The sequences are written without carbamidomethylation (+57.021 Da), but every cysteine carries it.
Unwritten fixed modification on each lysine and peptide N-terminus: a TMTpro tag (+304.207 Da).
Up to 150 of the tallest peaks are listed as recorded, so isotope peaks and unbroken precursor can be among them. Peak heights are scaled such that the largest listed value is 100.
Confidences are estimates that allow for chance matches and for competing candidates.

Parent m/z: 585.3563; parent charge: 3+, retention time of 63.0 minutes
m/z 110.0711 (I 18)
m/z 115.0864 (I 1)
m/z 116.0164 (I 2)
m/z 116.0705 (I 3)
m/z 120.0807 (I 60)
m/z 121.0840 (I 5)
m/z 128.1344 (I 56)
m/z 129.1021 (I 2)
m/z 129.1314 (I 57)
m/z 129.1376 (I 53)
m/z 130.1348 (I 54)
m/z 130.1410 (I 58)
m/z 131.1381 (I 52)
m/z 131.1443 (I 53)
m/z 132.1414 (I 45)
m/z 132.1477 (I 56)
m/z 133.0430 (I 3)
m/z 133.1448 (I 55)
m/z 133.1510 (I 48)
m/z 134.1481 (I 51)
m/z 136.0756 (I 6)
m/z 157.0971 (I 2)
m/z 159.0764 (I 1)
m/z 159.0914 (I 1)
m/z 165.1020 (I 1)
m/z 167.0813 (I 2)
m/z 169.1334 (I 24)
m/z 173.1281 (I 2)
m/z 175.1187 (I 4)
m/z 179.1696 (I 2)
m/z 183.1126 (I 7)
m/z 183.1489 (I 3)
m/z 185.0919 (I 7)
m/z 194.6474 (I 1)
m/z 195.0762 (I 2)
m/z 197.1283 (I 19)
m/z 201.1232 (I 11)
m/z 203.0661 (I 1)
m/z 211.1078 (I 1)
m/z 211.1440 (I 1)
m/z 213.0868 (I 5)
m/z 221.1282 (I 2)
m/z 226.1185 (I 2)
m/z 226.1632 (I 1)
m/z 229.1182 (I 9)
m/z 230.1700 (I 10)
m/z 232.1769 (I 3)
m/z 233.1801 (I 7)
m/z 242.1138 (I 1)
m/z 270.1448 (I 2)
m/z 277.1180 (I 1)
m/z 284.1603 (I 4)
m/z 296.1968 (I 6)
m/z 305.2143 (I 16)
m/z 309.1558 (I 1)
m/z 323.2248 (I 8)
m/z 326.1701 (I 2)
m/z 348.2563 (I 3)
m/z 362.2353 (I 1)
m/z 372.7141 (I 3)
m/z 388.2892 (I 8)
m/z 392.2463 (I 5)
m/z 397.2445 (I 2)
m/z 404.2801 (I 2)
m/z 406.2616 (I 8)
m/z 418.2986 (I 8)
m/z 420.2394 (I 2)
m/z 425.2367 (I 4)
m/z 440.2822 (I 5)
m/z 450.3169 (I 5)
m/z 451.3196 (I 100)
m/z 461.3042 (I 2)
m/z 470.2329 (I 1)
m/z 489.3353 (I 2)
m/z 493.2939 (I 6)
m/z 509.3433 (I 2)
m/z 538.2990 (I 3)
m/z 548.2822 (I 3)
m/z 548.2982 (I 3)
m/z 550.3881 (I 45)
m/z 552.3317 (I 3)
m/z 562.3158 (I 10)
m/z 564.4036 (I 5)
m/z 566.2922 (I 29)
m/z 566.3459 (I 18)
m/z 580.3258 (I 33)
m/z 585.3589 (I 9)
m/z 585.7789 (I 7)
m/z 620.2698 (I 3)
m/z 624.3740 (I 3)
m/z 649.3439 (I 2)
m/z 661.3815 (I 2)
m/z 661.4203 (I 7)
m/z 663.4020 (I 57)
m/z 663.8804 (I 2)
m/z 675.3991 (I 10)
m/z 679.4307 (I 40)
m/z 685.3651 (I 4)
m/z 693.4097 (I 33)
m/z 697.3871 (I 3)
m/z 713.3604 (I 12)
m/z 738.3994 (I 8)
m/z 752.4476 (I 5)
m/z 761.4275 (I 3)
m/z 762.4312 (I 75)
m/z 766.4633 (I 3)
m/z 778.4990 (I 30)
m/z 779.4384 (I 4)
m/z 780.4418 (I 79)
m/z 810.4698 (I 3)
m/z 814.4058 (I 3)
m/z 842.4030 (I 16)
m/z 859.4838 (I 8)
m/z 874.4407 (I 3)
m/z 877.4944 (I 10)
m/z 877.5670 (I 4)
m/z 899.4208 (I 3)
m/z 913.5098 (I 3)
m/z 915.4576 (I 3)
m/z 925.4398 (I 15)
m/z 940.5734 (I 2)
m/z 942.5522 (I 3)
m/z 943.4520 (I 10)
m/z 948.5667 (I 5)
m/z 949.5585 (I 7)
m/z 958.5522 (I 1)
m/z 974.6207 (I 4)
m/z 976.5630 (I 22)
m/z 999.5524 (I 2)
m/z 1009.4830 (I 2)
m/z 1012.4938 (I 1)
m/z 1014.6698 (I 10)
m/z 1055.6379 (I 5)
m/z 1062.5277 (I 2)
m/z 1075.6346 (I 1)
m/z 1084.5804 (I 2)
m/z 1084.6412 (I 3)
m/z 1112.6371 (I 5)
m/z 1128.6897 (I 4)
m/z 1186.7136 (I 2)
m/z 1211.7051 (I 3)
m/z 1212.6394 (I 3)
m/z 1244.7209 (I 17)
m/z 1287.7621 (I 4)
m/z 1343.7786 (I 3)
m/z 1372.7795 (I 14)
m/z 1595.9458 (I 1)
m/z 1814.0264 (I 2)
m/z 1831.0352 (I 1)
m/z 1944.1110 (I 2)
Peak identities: {"451.3196": "y1", "226.1632": "y1 2+", "550.3881": "y2", "679.4307": "y3", "778.4990": "y4", "877.5670": "y5", "974.6207": "y6", "392.2463": "b1", "493.2939": "b2", "580.3258": "b3", "693.4097": "b4", "780.4418": "b5", "877.4944": "b6", "976.5630": "b7", "1075.6346": "b8", "661.4203": "y3-H2O", "562.3158": "b3-H2O", "675.3991": "b4-H2O", "762.4312": "b5-H2O", "859.4838": "b6-H2O", "958.5522": "b7-H2O", "552.3317": "a3", "752.4476": "a5", "948.5667": "a7", "585.3589": "parent 3+", "157.0971": "int SP-CO", "167.0813": "int SP-H2O", "169.1334": "int PV-CO", "173.1281": "int SI-CO", "183.1126": "int SI-H2O", "185.0919": "int SP", "197.1283": "int PV", "201.1232": "int SI", "211.1078": "int VE-H2O", "229.1182": "int VE", "284.1603": "int SPV", "296.1968": "int PVV", "397.2445": "int ISPV", "425.2367": "int PVVE", "305.2143": "whole tag", "128.1344": "tag reporter", "129.1314": "tag reporter", "129.1376": "tag reporter", "130.1348": "tag reporter", "130.1410": "tag reporter", "131.1381": "tag reporter", "131.1443": "tag reporter", "132.1414": "tag reporter", "132.1477": "tag reporter", "133.1448": "tag reporter", "133.1510": "tag reporter", "134.1481": "tag reporter"}
Proposed sequence: STSISPVVEVK
Reliability: 99%
Mods: only the fixed ones; Share of listed intensity explained: 70%; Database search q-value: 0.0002; Protein match: SH3 domain-binding protein 4 (Sh3bp4, Q9JJS5); Protein positions: 369-379; Species: Rattus norvegicus; Observed mass: 1753.047 Da; Order not shown by the fragments: none

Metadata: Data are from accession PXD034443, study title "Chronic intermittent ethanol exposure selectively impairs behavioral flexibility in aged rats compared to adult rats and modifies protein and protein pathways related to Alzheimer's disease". The sample under study is from Rattus norvegicus. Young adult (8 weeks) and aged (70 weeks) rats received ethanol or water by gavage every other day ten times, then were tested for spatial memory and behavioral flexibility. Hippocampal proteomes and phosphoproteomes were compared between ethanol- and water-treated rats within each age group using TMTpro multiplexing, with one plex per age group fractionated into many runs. Conditions of this sample: material: hippocampus; time: aged (70 weeks old at start); tmt mix: ethanol gavage and water gavage rats; fraction: 17. Proteolytic enzyme: trypsin. Analysis was carried out on Q Exactive HF.